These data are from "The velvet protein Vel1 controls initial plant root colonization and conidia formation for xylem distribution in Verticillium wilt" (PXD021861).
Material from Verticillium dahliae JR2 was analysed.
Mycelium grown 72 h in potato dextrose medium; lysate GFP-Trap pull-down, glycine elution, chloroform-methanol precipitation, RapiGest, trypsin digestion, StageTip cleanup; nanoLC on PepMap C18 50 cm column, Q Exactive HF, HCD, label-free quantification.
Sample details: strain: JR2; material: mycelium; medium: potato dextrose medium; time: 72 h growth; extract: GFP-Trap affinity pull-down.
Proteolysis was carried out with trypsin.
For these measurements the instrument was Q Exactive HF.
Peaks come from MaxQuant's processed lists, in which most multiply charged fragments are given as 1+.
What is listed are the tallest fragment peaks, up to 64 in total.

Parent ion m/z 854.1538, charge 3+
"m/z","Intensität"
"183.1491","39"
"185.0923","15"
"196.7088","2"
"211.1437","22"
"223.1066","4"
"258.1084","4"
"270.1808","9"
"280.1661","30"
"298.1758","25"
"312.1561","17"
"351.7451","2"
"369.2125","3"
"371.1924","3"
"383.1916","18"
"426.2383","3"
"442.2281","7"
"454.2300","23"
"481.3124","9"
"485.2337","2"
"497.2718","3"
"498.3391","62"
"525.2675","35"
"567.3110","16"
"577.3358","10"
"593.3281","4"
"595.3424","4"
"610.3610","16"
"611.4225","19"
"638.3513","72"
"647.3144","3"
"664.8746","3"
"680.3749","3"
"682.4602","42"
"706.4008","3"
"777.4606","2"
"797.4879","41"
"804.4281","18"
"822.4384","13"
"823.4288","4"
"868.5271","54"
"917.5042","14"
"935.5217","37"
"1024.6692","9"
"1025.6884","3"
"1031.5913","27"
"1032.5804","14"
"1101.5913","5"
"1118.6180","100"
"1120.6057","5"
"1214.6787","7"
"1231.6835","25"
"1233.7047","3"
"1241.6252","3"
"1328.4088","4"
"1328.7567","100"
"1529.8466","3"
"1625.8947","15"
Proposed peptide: APVDAAIPSIPSIPISYADALPILR
Assignment confidence: 0.99
Mods: none; Theoretical neutral mass: 2559.4312 Da; Matched intensity: 86%; Measured neutral mass: 2559.440 Da; Residues the ladder does not order: A1-D4, P8-S9, S12-I13, P14-I15, P22-R25
Assigned peaks:
| m/z | ion |
|---|---|
| 183.1491 | internal IP-CO |
| 185.0923 | internal PS |
| 211.1437 | internal IP |
| 258.1084 | internal DAA |
| 280.1661 | internal IPS-H2O |
| 298.1758 | internal IPS |
| 312.1561 | internal PVD |
| 369.2125 | internal AIPS |
| 371.1924 | internal DAAI |
| 383.1916 | b4 |
| 454.2300 | b5 |
| 481.3124 | y4-NH3 |
| 497.2718 | a6 |
| 498.3391 | y4 |
| 525.2675 | b6 |
| 567.3110 | internal PVDAAI |
| 595.3424 | internal PSIPSI |
| 611.4225 | y5 |
| 638.3513 | b7 |
| 664.8746 | y12²⁺ |
| 682.4602 | y6 |
| 797.4879 | y7 |
| 804.4281 | b9-H2O |
| 822.4384 | b9 |
| 868.5271 | y8 |
| 917.5042 | b10-H2O |
| 935.5217 | b10 |
| 1031.5913 | y9 |
| 1032.5804 | b11 |
| 1101.5913 | b12-H2O |
| 1118.6180 | y10 |
| 1214.6787 | b13-H2O |
| 1328.7567 | y12 |
| 1529.8466 | b16 |